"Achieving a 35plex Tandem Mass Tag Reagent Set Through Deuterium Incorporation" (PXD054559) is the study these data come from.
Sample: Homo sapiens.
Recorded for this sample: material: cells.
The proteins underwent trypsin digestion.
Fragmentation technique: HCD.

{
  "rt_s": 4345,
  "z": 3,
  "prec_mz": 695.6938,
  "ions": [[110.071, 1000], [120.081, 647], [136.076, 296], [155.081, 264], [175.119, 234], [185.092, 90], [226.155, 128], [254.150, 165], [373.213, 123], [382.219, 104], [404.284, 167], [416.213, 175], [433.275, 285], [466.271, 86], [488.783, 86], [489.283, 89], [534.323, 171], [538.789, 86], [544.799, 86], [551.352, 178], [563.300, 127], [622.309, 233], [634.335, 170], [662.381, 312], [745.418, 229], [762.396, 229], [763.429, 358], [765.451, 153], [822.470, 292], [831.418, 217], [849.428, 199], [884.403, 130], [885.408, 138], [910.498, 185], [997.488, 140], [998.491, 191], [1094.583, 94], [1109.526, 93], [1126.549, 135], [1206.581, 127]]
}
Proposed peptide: [TMTpro]-VFVDGHQ[Deamidated]LFDFYHR
Est. probability: 0.55
Lower-ranked matches: [TMTpro]-VFVDGHQLFDFYHR as its M+1 isotope, probability 0.35
Deamidation and a 13C precursor both add about 1 Da.
From protein: Galectin-related protein (LGALSL, Q3ZCW2); Residues: 137-150; Taxon: Homo sapiens; Precursor neutral mass: 2084.060 Da
Annotated peaks (top candidate): 110.07: immonium H, 120.08: immonium F, 136.08: immonium Y, 175.12: y1, 404.28: b1, 544.80: b7++, 551.35: b2, 622.31: y4, 765.45: b4, 822.47: b5, 884.40: y6, 885.41: y6 isotope, 997.49: y7, 1109.53: y8-NH3, 1126.55: y8